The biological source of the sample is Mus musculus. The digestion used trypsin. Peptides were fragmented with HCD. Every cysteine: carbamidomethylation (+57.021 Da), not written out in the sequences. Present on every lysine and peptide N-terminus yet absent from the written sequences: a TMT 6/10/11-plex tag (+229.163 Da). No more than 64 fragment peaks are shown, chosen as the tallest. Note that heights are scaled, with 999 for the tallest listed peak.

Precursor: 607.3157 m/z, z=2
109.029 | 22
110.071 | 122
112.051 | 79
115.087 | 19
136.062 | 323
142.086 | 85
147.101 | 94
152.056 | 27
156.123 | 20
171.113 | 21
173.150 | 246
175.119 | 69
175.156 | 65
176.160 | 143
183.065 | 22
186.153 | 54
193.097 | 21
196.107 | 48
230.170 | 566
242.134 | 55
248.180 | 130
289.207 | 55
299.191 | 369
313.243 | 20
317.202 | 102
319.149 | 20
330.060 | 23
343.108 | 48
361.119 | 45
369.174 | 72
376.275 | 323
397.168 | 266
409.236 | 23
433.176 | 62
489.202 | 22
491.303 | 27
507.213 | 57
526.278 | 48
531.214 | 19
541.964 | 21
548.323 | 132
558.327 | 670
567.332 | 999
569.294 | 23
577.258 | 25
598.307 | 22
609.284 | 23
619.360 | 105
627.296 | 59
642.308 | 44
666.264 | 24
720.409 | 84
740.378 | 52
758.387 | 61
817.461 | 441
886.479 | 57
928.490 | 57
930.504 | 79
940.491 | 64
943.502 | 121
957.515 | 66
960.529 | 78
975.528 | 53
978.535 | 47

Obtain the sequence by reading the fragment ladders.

Charge 2+ and m/z 607.3157 put the neutral mass of the precursor at 1212.617 Da.

In the y series, reading runs from the C-terminus and begins at water plus a proton (19.018):
y1 376.275: +357.257 = K(+229.16)
y2 491.303: +115.028 = D
y3 548.323: +57.020 = G
y4 619.360: +71.037 = A
y5 720.409: +101.049 = T
y6 817.461: +97.052 = P
The whole peptide (MH+) lies 396.16 above the last y ion, matching S(+79.97) with the terminal +229.16

The spectrum matches S(ph)PTAGDK, whose calculated mass is 1212.616 Da.

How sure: 99%
Peak identities:
y1 376.275
y2 491.303
y3 548.323
y4 619.360
y5 720.409
y6 817.461
y6^2 409.236
b1 397.168
b3-H2O 577.258
b6-H3PO4 740.378
a1 369.174
p-H3PO4^2 558.327
p-H2O^2 598.307
cleaved tag 230.170